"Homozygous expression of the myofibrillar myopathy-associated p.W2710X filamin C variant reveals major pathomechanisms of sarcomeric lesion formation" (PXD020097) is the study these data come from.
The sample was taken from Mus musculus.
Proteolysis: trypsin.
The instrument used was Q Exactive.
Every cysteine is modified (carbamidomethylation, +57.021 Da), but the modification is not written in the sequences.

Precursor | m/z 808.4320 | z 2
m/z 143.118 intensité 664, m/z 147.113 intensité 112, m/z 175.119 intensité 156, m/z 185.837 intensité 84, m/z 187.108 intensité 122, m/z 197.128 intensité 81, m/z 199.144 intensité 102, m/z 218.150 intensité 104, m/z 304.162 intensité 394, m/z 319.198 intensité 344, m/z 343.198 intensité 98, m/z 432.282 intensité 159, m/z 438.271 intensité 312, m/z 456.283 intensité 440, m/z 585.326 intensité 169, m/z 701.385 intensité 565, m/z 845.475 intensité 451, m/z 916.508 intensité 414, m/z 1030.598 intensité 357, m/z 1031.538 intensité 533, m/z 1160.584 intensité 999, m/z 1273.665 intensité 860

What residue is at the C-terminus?
Lysine [K].

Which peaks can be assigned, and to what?
147.11 [y1]; 187.11 [a2]; 218.15 [y2]; 319.20 [y3]; 343.20 [b3]; 432.28 [y4]; 438.27 [b4-H2O]; 456.28 [b4]; 585.33 [b5]; 701.39 [y13^2]; 845.48 [y8]; 916.51 [y9]; 1031.54 [y10]; 1160.58 [y11]; 1273.67 [y12]

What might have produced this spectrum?
DVKLEDAGEVQLTAK, very strong

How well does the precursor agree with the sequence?
Since the calculated m/z is 808.4305, the error works out to +1.8 ppm.

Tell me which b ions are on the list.
b3, b4 and b5.